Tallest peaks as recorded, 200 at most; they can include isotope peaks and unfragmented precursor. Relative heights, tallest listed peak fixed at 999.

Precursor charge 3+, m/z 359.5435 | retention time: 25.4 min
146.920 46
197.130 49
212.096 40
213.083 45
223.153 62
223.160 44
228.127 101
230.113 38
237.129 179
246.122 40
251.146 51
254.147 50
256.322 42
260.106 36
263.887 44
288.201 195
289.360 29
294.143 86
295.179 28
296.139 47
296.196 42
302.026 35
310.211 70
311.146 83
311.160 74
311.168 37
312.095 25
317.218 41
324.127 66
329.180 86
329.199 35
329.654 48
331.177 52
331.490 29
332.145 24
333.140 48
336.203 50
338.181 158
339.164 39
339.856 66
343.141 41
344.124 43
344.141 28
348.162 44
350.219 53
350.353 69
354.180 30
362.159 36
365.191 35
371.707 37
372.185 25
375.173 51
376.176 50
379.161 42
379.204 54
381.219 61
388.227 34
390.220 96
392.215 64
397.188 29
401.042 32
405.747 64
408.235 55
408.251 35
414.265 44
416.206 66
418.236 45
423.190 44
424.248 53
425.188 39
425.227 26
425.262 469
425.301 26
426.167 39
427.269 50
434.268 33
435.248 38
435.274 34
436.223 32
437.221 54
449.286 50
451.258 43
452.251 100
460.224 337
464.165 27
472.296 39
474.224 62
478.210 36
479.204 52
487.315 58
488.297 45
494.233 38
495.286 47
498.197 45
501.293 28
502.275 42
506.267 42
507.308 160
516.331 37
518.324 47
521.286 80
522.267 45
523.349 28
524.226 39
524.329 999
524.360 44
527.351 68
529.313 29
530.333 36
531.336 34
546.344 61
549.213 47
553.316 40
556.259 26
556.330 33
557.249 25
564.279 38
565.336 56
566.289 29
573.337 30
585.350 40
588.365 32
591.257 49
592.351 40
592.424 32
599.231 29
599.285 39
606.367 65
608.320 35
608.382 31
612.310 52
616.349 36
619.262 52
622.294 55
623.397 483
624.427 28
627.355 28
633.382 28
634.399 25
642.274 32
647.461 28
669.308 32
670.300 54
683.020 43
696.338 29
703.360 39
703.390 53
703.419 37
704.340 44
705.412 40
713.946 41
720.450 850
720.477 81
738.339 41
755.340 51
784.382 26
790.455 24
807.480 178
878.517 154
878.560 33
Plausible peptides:
1. TPASPVVHIR [0.99]
PTMs: none
Chemical formula: C48H81N15O13
Theoretical neutral mass: 1075.6138 Da
Precursor error: -4.8 ppm
Matched intensity: 37%
Bond coverage: 7 of 9
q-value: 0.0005
Protein's organism: Homo sapiens
Stretches of unproven order: T1-P2, I9-R10
Identified fragments: 288.201 is y2 | 425.262 is y3 | 524.329 is y4 | 623.397 is y5 | 720.450 is y6 | 807.480 is y7 | 878.517 is y8 | 408.235 is y3-NH3 | 507.308 is y4-NH3 | 606.367 is y5-NH3 | 703.419 is y6-NH3 | 790.455 is y7-NH3 | 339.164 is b4-H2O | 436.223 is b5-H2O | 296.196 is PVV internal | 336.203 is VVH internal | 350.219 is VHI internal | 449.286 is VVHI internal | 452.251 is PASPV internal

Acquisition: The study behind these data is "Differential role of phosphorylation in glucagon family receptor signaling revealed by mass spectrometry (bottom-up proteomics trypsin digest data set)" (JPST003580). The sample was sourced from Homo sapiens. Sample conditions: strain: FreeStyle 293-F; material: cells; treatment: glucagon (1-29); dose: 1 µM; time: 10 min. Protease used: trypsin.